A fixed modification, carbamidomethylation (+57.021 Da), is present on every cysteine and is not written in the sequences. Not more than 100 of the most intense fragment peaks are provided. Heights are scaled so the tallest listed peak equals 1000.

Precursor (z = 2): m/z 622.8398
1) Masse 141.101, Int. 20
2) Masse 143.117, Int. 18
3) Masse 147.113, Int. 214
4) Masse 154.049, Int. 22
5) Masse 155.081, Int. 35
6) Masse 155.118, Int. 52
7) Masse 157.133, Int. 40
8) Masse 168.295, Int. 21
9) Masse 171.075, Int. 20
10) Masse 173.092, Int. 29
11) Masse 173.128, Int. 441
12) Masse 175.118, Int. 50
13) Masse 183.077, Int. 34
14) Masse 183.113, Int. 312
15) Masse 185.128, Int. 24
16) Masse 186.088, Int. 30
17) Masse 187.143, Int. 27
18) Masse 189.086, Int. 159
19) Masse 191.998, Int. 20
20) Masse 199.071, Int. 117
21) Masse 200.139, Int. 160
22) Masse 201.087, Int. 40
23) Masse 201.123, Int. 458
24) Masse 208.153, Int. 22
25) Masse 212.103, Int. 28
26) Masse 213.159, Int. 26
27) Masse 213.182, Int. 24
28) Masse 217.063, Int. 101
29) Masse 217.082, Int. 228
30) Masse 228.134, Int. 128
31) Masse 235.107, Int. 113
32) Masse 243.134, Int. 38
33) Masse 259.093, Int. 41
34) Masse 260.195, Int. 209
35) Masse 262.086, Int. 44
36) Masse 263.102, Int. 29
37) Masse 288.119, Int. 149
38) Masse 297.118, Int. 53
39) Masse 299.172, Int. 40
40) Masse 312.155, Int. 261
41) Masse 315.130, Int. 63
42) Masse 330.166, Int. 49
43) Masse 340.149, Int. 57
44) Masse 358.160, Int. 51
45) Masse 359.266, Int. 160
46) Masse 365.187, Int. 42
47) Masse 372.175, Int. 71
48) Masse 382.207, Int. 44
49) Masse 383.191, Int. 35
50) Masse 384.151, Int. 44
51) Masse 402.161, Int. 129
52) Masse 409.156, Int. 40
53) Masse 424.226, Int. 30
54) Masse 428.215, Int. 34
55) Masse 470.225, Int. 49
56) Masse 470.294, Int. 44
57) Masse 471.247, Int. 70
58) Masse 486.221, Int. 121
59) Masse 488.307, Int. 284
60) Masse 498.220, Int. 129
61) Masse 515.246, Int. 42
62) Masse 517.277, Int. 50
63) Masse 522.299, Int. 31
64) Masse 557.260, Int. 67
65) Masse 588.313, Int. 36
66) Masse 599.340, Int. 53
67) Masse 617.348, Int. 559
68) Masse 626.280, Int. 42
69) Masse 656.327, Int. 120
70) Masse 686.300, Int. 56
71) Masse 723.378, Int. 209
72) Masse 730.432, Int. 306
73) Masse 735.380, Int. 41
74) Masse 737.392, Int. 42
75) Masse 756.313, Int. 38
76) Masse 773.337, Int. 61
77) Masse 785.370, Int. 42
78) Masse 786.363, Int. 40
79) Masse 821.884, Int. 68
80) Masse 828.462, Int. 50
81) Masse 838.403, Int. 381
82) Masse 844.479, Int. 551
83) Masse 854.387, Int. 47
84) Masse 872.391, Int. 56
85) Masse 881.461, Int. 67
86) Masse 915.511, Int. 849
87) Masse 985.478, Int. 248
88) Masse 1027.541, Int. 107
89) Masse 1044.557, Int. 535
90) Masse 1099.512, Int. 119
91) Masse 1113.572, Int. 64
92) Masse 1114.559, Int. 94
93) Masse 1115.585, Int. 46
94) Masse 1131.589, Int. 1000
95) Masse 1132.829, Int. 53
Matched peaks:
147.113	y1 +K
260.195	y2 +I
359.266	y3 +V
488.307	y4 +E
617.348	y5 +E
730.432	y6 +I
844.479	y7 +N
915.511	y8 +A
1044.557	y9 +E
1131.589	y10 +S
201.123	b2 +IS
330.166	b3 +E
515.246	b5 +AN
985.478	b9
470.294	y4-H2O
599.340	y5-H2O
1113.572	y10-H2O
1114.559	y10-NH3
183.113	b2-H2O
312.155	b3-H2O
383.191	b4-H2O
498.220	b5-NH3
173.128	a2
173.092	int(EA-CO)
183.077	int(EA-H2O)
186.088	int(AN)
189.086	int(SE-CO)
199.071	int(SE-H2O)
200.139	int(NI-CO)
201.087	int(EA)
213.159	int(VI)
217.082	int(SE)
228.134	int(NI)
243.134	int(IE)
259.093	int(EE)
288.119	int(SEA)
297.118	int(EAN-H2O)
299.172	int(ANI)
315.130	int(EAN)
340.149	int(EEV-H2O)
358.160	int(EEV)
372.175	int(IEE)
402.161	int(SEAN)
428.215	int(EANI)
471.247	int(IEEV)
486.221	int(NIEE)
Top candidate: ISEANIEEVIK - 99%
Formula: C54H93N13O20; Mass error: -0.8 ppm; Intensity explained: 76%; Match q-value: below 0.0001; Observed mass: 1243.665 Da; Order taken from the database: none
Further peaks fit a co-eluting peptide: M[Oxidation]NFDSNSLFR, 2+, precursor 623.78. Ions: y1 175.118, b2 262.086, b3 409.156, y4 522.299, y6 723.378, y7 838.403, y9 1099.512

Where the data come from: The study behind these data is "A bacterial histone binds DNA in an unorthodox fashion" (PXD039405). The sample: organism: Bdellovibrio bacteriovorus; material: cells; extract: whole cell extract; method: Q Exactive, HCD, 120 min gradient. Enzymatic digestion was performed using trypsin. Peptides were fragmented with HCD.